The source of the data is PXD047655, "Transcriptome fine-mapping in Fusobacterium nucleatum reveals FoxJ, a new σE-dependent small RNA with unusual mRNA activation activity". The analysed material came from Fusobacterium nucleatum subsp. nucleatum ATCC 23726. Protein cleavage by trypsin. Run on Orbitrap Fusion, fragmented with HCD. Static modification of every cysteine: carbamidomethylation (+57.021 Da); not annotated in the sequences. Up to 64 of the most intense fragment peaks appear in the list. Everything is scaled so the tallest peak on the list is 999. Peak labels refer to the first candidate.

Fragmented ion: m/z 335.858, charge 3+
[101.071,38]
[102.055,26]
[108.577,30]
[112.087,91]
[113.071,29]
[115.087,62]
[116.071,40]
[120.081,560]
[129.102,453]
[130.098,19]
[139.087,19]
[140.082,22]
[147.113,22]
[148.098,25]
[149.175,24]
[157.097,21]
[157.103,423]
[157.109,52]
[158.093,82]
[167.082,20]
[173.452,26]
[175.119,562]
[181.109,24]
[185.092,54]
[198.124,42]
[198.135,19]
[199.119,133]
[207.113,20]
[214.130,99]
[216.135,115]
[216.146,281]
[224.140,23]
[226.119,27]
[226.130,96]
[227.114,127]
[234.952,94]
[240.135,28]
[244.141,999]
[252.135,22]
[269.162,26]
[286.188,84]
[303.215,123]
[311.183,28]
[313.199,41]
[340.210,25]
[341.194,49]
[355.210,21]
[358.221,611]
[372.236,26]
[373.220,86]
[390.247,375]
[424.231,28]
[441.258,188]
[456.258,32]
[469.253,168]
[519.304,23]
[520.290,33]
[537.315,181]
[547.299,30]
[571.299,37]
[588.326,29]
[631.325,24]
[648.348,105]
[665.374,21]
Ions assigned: y1 +R (175.12), y2 +K (303.22), y3 +S (390.25), y4 +F (537.32), y4(2+) (269.16), y5 +Q (665.37), b2 +RS (244.14), b3 +P (341.19), b4 +Q (469.25), y1-18 (157.11), y1-17 (158.09), y2-17 (286.19), y3-18 (372.24), y3-17 (373.22), y4-18 (519.30), y4-17 (520.29), y5-17 (648.35), b2-18 (226.13), b2-17 (227.11), a2 (216.15), a3 (313.20), a4 (441.26), internal SP-28 (157.10), internal SP-18 (167.08), internal SP (185.09), internal PQ-28 (198.12), internal SK (216.14), internal PQ (226.12), immonium Q (101.07), immonium R-17 (112.09), immonium F (120.08)
Peptide call: RSPQFSKR
Estimated probability: 99%
Modifications: none | Chemical formula: C43H72N16O12 | Calculated monoisotopic mass: 1004.5516 Da | Explained intensity: 65% | Bond coverage: 6 of 7 | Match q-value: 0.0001 | Source protein: Small ribosomal subunit protein uS9 (rpsI, Q8RGG8) | Organism: Fusobacterium nucleatum | Order not fixed by the main ion series: R1-S2